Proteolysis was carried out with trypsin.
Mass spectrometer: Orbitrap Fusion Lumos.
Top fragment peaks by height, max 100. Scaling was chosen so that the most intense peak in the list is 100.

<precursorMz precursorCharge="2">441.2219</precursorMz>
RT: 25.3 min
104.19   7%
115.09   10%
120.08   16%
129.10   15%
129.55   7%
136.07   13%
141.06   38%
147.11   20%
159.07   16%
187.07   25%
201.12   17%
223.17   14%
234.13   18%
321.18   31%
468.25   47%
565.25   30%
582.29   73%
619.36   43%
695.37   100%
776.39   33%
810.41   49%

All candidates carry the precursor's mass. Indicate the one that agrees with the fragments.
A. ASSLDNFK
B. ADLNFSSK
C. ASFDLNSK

The peptide is ADLNFSSK (B). How many b and y ions match? 3 for A, 7 for B and 3 for C.

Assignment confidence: 0.99
Fragment assignments:
m/z 120.08: F immonium
m/z 129.10: y1-H2O
m/z 147.11: y1
m/z 159.07: a2
m/z 187.07: b2
m/z 321.18: y3
m/z 468.25: y4
m/z 582.29: y5
m/z 695.37: y6
m/z 810.41: y7